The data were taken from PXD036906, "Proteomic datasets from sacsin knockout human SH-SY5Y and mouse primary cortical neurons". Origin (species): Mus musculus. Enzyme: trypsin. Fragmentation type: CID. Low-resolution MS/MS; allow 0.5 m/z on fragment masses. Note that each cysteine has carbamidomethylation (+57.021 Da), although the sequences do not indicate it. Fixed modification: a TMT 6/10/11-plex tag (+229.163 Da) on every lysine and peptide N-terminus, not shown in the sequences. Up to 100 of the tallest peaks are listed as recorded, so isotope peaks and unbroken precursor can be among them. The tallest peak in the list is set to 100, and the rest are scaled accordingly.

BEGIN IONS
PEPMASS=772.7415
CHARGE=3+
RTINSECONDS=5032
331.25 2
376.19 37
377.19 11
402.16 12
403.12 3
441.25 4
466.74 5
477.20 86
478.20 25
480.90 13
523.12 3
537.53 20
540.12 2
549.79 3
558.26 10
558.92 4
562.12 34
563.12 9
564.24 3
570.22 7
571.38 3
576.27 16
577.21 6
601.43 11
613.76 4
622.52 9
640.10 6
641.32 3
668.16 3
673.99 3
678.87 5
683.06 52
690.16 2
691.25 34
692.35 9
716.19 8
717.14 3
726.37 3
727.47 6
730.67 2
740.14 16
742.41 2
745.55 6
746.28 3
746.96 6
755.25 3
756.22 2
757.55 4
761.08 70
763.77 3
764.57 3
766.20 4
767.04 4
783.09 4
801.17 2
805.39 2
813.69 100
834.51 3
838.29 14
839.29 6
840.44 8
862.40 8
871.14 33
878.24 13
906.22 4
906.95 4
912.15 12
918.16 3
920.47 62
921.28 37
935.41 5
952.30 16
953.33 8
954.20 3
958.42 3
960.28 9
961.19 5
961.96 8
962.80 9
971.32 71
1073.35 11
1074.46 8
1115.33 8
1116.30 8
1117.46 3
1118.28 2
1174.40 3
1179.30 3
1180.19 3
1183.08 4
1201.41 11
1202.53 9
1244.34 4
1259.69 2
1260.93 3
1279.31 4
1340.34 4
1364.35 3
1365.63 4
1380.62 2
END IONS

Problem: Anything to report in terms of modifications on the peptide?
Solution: Negative.

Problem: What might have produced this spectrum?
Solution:
1. TACPGPFLQYNFDVTK (99%)

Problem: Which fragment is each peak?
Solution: 376.19: y1+; 377.19: y1+ M+1; 402.16: b2+; 403.12: b2+ M+1; 477.20: y2+; 478.20: y2+ M+1; 537.53: b8++; 558.26: y3-H2O+ or y7++; 562.12: b3+; 563.12: b3+ M+1; 576.27: y3+; 577.21: y3+ M+1; 601.43: b9++; 622.52: y8++; 678.87: y9++; 683.06: b10++; 691.25: y4+; 692.35: y4+ M+1; 716.19: b5+; 717.14: b5+ M+1; 740.14: b11++; 813.69: b12++; 838.29: y5+; 839.29: y5+ M+1; 871.14: b13++; 878.24: y13++; 920.47: b14++; 952.30: y6+; 953.33: y6+ M+1; 960.28: b7+; 961.19: b7+ M+1; 971.32: b15++; 1073.35: b8+; 1074.46: b8+ M+1; 1115.33: y7+; 1201.41: b9+; 1202.53: b9+ M+1

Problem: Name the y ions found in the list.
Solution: y1, y2, y3, y4, y5, y6, y7, y8, y9 and y13.

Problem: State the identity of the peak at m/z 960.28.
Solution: The m/z 960.28 peak is b7+, meaning the first 7 residues (TACPGPF), charge 1+.

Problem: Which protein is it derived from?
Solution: Acetyl-coenzyme A synthetase, cytoplasmic (Acss2, Q9QXG4), residues 73 to 88; number of other genes with the same peptide: 2.